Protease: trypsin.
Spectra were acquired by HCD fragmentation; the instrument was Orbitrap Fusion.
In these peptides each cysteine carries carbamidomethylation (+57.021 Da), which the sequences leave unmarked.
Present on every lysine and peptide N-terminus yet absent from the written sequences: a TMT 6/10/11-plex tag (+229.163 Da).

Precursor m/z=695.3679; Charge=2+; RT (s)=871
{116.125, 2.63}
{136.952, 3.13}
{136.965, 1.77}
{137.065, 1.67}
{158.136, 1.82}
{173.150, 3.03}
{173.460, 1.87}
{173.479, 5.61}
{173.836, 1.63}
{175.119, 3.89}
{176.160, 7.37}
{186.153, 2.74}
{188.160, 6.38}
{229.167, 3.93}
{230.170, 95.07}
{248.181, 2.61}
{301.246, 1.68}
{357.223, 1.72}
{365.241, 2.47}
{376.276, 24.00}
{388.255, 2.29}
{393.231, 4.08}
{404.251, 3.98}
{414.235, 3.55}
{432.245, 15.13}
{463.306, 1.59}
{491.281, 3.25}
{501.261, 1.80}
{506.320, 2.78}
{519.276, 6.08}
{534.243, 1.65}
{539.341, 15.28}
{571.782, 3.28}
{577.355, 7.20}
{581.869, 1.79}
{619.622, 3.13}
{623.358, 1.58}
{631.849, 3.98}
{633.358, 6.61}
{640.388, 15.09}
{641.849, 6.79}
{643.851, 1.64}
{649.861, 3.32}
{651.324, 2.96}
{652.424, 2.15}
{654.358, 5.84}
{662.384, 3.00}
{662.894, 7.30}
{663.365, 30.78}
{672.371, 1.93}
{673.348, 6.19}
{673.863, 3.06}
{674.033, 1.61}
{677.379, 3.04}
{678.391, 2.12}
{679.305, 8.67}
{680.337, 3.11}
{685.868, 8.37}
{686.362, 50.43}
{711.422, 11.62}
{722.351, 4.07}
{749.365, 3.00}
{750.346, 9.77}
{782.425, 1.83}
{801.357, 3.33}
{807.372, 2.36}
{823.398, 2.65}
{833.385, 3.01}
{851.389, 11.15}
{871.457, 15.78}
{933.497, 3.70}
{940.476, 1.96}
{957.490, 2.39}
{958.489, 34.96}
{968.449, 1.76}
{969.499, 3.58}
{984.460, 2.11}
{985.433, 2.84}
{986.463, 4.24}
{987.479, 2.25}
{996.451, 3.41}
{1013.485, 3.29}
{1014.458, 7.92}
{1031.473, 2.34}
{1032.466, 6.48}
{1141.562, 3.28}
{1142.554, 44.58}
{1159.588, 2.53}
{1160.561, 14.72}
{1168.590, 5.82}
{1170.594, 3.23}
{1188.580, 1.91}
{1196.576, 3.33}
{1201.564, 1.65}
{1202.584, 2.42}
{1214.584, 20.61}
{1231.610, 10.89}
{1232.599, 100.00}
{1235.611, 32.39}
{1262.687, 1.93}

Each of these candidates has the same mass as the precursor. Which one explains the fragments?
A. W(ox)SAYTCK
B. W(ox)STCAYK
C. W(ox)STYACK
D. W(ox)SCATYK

The answer is D.

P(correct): 0.90
Ion assignments: 230.170 = intact tag, 376.276 = y1, 404.251 = a1, 432.245 = b1, 491.281 = a2, 519.276 = b2, 539.341 = y2, 623.358 = y3-NH3, 640.388 = y3, 679.305 = b3, 686.362 = prec-H2O++, 711.422 = y4, 722.351 = a4, 750.346 = b4, 823.398 = a5, 833.385 = b5-H2O, 851.389 = b5, 871.457 = y5, 940.476 = y6-H2O, 958.489 = y6, 986.463 = a6, 996.451 = b6-H2O, 1014.458 = b6